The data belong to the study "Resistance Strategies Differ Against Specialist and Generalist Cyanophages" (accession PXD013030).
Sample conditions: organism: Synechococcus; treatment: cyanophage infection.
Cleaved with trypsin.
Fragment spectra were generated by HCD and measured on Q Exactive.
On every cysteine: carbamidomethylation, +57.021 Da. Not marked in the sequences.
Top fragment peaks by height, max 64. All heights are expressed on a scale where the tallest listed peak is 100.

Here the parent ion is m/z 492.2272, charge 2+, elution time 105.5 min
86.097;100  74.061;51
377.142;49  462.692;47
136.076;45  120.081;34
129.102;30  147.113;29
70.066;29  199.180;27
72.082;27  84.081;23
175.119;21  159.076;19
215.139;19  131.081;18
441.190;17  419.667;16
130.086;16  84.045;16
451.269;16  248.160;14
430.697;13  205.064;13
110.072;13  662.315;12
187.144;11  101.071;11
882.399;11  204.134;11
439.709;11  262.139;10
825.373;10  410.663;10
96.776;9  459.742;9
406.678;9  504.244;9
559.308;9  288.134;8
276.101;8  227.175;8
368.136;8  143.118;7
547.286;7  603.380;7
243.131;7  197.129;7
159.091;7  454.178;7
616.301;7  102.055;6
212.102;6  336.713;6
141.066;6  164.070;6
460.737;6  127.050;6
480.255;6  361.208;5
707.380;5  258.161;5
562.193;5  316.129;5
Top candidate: TGYDWVDK, high
Chemical formula: C45H62N10O15 | Calculated mass: 982.4396 Da | Error: +0.2 ppm | Intensity explained: 33% | Measured neutral mass: 982.440 Da | Order not fixed by the main ion series: none
Assignments: 72.082 -> Imm-V, 74.061 -> a1, 84.081 -> Imm-K-NH3, 129.102 -> y1-H2O, 130.086 -> y1-NH3, 131.081 -> a2, 136.076 -> Imm-Y, 141.066 -> b2-H2O, 147.113 -> y1, 159.076 -> b2, 159.091 -> Imm-W, 262.139 -> y2, 361.208 -> y3, 547.286 -> y4, 662.315 -> y5, 825.373 -> y6, 882.399 -> y7